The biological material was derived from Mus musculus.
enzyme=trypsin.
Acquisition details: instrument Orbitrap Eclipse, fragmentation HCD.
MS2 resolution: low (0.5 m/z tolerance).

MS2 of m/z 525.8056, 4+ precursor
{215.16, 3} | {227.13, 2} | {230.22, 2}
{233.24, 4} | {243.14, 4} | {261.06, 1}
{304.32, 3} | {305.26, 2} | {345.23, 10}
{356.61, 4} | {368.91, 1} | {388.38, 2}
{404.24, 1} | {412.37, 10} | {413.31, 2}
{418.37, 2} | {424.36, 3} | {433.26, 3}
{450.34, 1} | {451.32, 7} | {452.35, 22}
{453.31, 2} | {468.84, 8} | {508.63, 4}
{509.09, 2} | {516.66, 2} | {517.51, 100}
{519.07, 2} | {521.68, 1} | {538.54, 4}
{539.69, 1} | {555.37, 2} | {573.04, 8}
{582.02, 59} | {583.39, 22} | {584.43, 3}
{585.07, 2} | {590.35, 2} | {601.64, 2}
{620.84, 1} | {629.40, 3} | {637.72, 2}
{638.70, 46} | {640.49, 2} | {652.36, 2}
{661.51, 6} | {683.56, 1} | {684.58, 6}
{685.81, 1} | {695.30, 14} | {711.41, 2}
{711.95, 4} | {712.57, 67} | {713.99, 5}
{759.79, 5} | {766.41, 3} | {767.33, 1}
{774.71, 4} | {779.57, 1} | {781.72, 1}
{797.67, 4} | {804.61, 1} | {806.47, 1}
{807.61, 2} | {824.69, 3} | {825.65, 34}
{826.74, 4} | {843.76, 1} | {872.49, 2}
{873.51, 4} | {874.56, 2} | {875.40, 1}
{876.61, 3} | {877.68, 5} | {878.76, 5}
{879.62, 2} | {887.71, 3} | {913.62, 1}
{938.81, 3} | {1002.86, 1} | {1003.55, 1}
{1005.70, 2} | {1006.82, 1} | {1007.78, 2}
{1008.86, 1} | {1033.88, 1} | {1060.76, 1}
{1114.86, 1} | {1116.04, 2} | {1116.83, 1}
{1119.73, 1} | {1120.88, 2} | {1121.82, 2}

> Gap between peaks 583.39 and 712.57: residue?
The spacing of 129.18 matches glutamate (E), whose residue mass is 129.04.

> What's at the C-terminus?
K = lysine.

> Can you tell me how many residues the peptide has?
Its length is 12 residues.

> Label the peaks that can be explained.
304.32 (y2^2); 345.23 (y6^3); 412.37 (y4^2); 424.36 (a1); 451.32 (y1); 452.35 (b1); 453.31 (b1+i); 517.51 (y6^2); 555.37 (a2); 573.04 (y7-H2O^2); 582.02 (y7^2); 583.39 (b2); 584.43 (b2+i); 638.70 (y8^2); 684.58 (a3); 695.30 (y9^2); 712.57 (b3); 759.79 (y10^2); 825.65 (b11^2 or b4)

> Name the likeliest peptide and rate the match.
{"[+304.2071]-FMELLEPLSERK[+304.2071]": "firm"}